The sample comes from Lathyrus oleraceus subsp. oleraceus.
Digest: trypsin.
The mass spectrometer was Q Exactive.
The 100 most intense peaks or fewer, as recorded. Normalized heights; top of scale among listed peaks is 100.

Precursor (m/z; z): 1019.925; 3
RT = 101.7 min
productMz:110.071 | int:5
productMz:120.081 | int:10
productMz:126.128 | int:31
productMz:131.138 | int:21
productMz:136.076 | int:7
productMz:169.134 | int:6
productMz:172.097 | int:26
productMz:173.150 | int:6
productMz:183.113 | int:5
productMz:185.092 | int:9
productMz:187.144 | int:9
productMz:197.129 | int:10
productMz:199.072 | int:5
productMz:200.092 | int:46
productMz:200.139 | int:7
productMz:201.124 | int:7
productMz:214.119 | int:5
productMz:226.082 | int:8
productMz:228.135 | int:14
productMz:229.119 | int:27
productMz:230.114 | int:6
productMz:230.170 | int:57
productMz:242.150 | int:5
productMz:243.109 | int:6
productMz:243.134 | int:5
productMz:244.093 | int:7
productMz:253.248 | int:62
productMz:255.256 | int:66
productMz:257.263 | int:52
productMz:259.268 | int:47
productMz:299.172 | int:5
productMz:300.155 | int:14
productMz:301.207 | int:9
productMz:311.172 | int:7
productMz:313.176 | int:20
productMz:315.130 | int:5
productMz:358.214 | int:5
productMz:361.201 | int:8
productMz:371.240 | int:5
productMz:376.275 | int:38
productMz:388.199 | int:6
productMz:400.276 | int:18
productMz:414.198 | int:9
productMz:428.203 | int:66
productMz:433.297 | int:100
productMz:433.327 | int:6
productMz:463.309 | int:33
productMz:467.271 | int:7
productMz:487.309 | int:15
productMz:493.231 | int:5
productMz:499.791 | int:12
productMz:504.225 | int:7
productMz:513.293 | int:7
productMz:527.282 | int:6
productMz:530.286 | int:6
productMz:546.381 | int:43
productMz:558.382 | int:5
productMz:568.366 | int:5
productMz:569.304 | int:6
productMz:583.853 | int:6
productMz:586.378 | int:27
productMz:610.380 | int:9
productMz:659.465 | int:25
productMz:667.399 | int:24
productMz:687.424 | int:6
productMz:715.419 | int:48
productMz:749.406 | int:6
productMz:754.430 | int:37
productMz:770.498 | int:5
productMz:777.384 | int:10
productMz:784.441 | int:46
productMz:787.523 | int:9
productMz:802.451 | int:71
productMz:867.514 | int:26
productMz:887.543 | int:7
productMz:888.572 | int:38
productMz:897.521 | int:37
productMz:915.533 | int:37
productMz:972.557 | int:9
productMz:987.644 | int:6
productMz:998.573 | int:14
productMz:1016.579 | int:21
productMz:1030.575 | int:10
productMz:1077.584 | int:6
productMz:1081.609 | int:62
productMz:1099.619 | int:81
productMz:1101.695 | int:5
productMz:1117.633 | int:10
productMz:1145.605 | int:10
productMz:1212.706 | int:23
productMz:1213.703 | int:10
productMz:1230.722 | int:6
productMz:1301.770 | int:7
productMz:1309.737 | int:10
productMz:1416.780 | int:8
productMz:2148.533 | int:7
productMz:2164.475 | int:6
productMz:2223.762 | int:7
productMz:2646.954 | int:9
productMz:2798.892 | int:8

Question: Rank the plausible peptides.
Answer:
* (+229.16)-AVSVESLTTIEGLNIAENVTQLIGK(+229.16) (prob. 0.99)

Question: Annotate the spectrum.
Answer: 126.128 (reporter ion), 131.138 (reporter ion), 183.113 (int SL-H2O), 200.139 (int LN-CO), 201.124 (int SL), 214.119 (int NV), 226.082 (int EN-H2O), 228.135 (int LN), 229.119 (int VE), 230.114 (int TQ), 230.170 (tag ion), 242.150 (int QL), 243.134 (int IE), 244.093 (int EN), 299.172 (int NIA), 300.155 (int IEG), 301.207 (b1+), 315.130 (int AEN), 376.275 (y1+), 400.276 (b2+), 414.198 (int EGLN), 433.297 (y2+), 487.309 (b3+), 546.381 (y3+), 558.382 (a4+), 568.366 (b4-H2O+), 586.378 (b4+), 659.465 (y4+), 687.424 (a5+), 715.419 (b5+), 770.498 (y5-NH3+), 784.441 (b6-H2O+), 787.523 (y5+), 802.451 (b6+), 887.543 (a7+), 888.572 (y6+), 897.521 (b7-H2O+), 915.533 (b7+), 987.644 (y7+), 998.573 (b8-H2O+), 1016.579 (b8+), 1099.619 (b9-H2O+), 1117.633 (b9+), 1212.706 (b10-H2O+), 1213.703 (b10-H2O+ 13C), 1230.722 (b10+), 1301.770 (y10+), 1416.780 (b12+)

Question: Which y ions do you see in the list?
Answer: y1, y2, y3, y4, y5, y6, y7 and y10.

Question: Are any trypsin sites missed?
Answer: The peptide contains none.

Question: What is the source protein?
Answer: Cysteine synthase (KIW84_073094, A0A9D4VMZ2, Pisum sativum), residues 54 to 78.

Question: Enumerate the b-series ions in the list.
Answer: b1, b2, b3, b4, b5, b6, b7, b8, b9, b10 and b12.